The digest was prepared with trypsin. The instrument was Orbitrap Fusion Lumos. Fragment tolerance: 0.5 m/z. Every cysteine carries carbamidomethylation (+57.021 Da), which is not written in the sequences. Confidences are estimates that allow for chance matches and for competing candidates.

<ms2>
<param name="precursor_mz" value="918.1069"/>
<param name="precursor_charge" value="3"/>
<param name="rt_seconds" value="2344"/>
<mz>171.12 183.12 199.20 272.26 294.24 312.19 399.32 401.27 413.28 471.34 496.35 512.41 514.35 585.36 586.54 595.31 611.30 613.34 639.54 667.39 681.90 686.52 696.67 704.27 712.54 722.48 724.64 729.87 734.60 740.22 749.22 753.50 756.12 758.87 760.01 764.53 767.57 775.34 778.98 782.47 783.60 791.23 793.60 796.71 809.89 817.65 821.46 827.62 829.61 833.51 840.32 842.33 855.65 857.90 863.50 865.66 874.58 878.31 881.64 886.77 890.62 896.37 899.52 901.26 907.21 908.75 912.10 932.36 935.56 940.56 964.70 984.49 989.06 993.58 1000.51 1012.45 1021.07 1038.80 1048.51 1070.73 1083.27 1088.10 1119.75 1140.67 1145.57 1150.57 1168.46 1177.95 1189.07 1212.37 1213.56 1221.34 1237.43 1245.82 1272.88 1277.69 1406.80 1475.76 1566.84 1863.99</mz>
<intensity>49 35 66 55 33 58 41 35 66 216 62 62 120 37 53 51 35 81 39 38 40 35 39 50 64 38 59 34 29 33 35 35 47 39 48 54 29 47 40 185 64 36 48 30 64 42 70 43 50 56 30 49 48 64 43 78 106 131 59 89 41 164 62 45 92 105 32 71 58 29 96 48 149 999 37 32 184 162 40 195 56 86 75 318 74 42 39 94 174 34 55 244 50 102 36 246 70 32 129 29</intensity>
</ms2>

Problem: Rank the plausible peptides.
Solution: TPLSDVVLDM[Oxidation]VCEHFPNPVDAQPR
Chance of being right: 0.99
Alternatives: none

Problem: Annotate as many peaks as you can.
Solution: y2 at 272.26 | y4 at 471.34 | y7 at 782.47 | y8 at 896.37 | y9 at 993.58 | y10 at 1140.67 | y11 at 1277.69 | y12 at 1406.80 | y13 at 1566.84 | y14^2 at 833.51 | y15^2 at 907.21 | y16^2 at 964.70 | y17^2 at 1021.07 | y18^2 at 1070.73 | y20^2 at 1177.95 | y21^2 at 1221.34 | b2 at 199.20 | b3 at 312.19 | b4 at 399.32 | b5 at 514.35 | b6 at 613.34 | b7 at 712.54 | b9 at 940.56 | b13 at 1475.76 | y6-18 at 667.39 | y7-18 at 764.53 | b5-18 at 496.35 | a2 at 171.12 | y7 M+1 at 783.60

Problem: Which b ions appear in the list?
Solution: b2, b3, b4, b5, b6, b7, b9 and b13.

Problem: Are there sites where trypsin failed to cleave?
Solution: No.